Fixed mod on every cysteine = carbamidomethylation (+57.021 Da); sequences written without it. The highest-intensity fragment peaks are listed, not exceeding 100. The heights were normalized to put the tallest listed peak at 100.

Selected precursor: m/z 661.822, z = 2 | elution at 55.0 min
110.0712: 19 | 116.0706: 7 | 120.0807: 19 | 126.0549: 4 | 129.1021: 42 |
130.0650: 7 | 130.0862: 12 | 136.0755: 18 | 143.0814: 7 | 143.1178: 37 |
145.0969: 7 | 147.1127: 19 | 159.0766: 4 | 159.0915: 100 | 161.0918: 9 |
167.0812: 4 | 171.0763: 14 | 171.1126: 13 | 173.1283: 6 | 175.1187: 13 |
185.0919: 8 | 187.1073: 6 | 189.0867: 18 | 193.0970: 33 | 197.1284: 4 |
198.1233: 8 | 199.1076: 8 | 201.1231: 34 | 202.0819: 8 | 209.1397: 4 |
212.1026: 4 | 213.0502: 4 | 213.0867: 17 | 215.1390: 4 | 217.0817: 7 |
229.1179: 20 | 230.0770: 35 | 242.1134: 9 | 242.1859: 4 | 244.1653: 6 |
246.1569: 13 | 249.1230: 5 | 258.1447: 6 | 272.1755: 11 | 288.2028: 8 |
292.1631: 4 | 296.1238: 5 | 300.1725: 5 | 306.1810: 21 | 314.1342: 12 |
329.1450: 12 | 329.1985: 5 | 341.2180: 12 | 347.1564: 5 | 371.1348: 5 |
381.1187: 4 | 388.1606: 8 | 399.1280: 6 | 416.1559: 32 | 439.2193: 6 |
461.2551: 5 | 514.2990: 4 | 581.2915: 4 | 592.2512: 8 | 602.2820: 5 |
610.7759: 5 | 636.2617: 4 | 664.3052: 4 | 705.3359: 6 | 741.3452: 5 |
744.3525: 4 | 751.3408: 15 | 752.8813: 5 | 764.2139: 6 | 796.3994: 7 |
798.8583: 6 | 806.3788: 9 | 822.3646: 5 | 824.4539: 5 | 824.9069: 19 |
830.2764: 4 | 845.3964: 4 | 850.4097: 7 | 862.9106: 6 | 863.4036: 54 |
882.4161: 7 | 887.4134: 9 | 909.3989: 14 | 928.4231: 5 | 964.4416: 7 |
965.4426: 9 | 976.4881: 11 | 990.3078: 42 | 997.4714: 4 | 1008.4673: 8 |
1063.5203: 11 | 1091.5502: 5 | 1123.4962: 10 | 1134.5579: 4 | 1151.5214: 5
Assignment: TSASIGTLCADAR - high, 99%
PTMs: only the fixed ones
Chemical formula: C52H91N17O21S
Matched intensity: 17%
Cleavages seen: 9 of 12
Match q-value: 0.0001
Source protein: Myelin proteolipid protein (PLP1, P04116)
Species: Bos taurus
Neutral mass: 1321.629 Da
Matched peaks: 175.1187 y1; 246.1569 y2; 592.2512 y5; 705.3359 y6; 806.3788 y7; 863.4036 y8; 976.4881 y9; 1063.5203 y10; 1134.5579 y11; 189.0867 b2; 347.1564 b4; 845.3964 y8-H2O; 171.0763 b2-H2O; 242.1134 b3-H2O; 329.1450 b4-H2O; 161.0918 a2

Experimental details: The sample was obtained from Bos taurus. Sample details: material: rod outer segment membranes. The enzyme used for digestion was trypsin. Spectra were recorded on Orbitrap Exploris 480 using HCD fragmentation.